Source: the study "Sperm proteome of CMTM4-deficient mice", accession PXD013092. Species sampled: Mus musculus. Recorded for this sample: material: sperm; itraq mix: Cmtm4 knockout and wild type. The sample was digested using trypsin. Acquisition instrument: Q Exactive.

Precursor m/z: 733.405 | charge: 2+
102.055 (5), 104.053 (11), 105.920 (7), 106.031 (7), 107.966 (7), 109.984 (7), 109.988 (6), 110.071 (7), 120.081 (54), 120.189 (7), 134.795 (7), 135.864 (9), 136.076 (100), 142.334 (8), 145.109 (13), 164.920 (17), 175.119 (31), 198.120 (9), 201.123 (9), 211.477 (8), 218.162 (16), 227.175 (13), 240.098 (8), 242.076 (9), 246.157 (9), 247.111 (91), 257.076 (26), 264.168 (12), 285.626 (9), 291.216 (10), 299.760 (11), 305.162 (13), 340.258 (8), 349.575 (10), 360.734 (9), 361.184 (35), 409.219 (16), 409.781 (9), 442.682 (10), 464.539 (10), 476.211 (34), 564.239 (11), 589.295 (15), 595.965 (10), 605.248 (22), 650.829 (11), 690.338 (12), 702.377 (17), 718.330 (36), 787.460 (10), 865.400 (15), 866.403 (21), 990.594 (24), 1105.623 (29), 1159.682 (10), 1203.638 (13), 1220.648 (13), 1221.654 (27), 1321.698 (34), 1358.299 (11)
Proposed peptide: [+144.1021]-TN[+0.9840]DLLLLESFR (confident, 99%)
Elemental formula: C63[13C]3H108N15[15N]O21
Calculated mass: 1464.7946 Da
Share of listed intensity explained: 32%
Cleavages seen: 7 of 10
Peak labels:
102.055: imm. E
120.081: imm. F
145.109: cleaved tag
175.119: y1
218.162: a1
246.157: b1
305.162: y2-NH3
340.258: int LLL
361.184: b2
409.219: y3
476.211: b3
589.295: b4
702.377: b5
990.594: y8
1105.623: y9
1220.648: y10